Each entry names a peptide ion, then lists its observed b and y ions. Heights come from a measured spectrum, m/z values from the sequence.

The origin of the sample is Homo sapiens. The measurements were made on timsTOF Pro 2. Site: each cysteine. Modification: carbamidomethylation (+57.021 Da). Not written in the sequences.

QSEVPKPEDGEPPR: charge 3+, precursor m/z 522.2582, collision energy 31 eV
* 345.140   98.83 = b3
* 369.224   79.83 = y3
* 400.183   59.28 = y7++
* 444.209   30.83 = b4
* 448.709   59.28 = y8++
* 498.267   52.59 = y4
* 534.254   55.71 = b10++
* 555.289   50.59 = y5
* 561.283   80.62 = y10++
* 598.775   100.00 = b11++
* 610.817   38.33 = y11++
* 647.302   39.14 = b12++
* 670.315   47.05 = y6
* 675.338   88.92 = y12++
* 718.854   45.07 = y13++
* 799.358   64.84 = y7
* 896.411   86.96 = y8
* 1121.559   35.96 = y10

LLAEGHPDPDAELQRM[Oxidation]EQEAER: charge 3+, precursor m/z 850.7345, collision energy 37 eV
* 484.277   18.93 = b5
* 621.336   100.00 = b6
* 653.314   46.07 = y10++
* 833.415   21.79 = b8
* 859.394   67.14 = y14++
* 916.908   37.87 = y15++
* 965.434   25.00 = y16++

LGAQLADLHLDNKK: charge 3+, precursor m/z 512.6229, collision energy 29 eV
* 370.208   17.14 = b4
* 389.251   38.33 = y3
* 434.256   53.32 = y7++
* 491.769   30.71 = y8++
* 504.278   41.19 = y4
* 527.288   21.19 = y9++
* 583.830   100.00 = y10++
* 617.362   27.15 = y5
* 647.859   28.10 = y11++
* 669.357   19.04 = b7
* 683.378   73.10 = y12++
* 695.378   28.34 = b13++
* 711.889   77.64 = y13++
* 754.421   25.00 = y6
* 867.505   28.56 = y7
* 919.500   31.67 = b9
* 982.532   12.85 = y8
* 1053.569   21.42 = y9
* 1166.653   12.85 = y10

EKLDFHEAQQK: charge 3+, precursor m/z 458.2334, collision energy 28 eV
* 258.145   62.60 = b2
* 370.688   41.06 = y6++
* 371.229   3.97 = b3
* 403.230   28.15 = y3
* 444.222   57.96 = y7++
* 474.267   34.45 = y4
* 486.256   31.13 = b4
* 501.736   47.68 = y8++
* 549.764   58.94 = b9++
* 558.278   65.58 = y9++
* 603.310   100.00 = y5
* 622.325   70.51 = y10++
* 633.324   36.74 = b5
* 740.369   68.21 = y6
* 770.383   29.81 = b6
* 887.437   40.72 = y7
* 970.463   62.89 = b8
* 1002.464   33.45 = y8
* 1098.521   12.59 = b9

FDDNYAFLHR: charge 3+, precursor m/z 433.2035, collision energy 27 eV
* 312.178   75.44 = y2
* 425.262   100.00 = y3
* 492.173   44.70 = b4
* 572.330   44.70 = y4
* 643.367   87.16 = y5
* 655.236   40.23 = b5
* 806.431   65.38 = y6
* 986.425   69.29 = b8